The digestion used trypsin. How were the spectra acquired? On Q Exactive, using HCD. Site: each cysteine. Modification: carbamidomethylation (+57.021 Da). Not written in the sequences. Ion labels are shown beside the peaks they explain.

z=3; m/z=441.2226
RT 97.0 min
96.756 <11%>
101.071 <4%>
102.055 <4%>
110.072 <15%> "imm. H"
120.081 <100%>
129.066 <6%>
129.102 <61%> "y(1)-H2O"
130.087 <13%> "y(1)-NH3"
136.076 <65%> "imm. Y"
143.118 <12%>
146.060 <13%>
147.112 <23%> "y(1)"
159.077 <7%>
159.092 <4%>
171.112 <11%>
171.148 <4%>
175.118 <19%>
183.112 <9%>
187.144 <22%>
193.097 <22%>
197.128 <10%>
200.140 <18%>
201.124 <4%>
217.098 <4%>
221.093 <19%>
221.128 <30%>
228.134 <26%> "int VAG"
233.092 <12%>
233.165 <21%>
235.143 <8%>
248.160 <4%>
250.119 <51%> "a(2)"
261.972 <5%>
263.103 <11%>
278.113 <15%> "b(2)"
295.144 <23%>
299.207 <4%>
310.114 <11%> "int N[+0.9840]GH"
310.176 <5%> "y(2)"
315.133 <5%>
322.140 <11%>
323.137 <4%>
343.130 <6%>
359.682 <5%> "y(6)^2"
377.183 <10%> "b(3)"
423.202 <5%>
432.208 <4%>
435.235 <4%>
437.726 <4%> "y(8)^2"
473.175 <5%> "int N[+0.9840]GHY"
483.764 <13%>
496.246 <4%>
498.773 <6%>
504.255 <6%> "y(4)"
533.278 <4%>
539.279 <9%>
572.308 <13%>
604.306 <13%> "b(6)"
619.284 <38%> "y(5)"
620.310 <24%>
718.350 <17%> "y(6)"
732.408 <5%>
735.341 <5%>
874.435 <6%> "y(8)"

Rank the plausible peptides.
NYVAGVVN[+0.9840]GHYK
Probability correct: 0.99

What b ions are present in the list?
b2, b3 and b6.

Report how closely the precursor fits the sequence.
Against the calculated m/z of 441.2227, the error is -0.2 ppm.

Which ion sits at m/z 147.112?
Ion y(1) is the peak at m/z 147.112: the last residue (K), charge 1+.